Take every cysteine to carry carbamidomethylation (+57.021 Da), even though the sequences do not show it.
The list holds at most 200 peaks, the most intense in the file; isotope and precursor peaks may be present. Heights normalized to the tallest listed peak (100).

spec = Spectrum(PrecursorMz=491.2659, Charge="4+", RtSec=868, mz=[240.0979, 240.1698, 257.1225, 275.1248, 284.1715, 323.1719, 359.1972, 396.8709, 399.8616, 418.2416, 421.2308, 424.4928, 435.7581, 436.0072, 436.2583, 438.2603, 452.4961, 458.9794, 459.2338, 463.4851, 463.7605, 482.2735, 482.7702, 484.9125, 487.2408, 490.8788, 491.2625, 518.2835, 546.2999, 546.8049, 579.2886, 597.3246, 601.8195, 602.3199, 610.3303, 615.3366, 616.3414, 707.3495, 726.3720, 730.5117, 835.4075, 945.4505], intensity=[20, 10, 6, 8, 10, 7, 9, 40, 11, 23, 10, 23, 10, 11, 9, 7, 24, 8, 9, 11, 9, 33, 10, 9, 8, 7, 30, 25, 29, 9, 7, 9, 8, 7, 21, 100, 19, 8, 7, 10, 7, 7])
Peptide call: KKPPQQQQQQQPPHHK
P(correct): 99%
Could also be: none
Molecular formula: C85H136N30O24
Share of listed intensity explained: 59%
Bond coverage: 8 of 15
Protein's organism: Mus musculus
Order taken from the database: K1-Q7, H15-K16
What each peak is:
m/z 284.1715: y2 +HK
m/z 421.2308: y3 +H
m/z 518.2835: y4 +P
m/z 615.3366: y5 +P
m/z 418.2416: b7^2+
m/z 482.2735: b8^2+ +Q
m/z 546.2999: b9^2+ +Q
m/z 610.3303: b10^2+ +Q
m/z 726.3720: y6-17
m/z 240.1698: b2-17
m/z 601.8195: b10-17^2+
m/z 491.2625: p^4+
m/z 257.1225: int(QQ)
m/z 275.1248: int(HH)
m/z 323.1719: int(PPQ)
m/z 579.2886: int(PPQQQ)
m/z 707.3495: int(PPQQQQ)
m/z 546.8049: b9^2+ isotope
m/z 602.3199: b10-17^2+ isotope
m/z 616.3414: y5 isotope

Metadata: Organism: Mus musculus. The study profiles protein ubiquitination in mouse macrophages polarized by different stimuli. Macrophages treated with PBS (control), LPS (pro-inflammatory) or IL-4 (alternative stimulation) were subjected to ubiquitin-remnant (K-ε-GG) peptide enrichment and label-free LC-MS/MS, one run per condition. Sample conditions: material: macrophages; treatment: interleukin-4; extract: K-ε-GG ubiquitin remnant peptide enrichment. Proteins were cut into peptides with trypsin. Acquired on Q Exactive with HCD.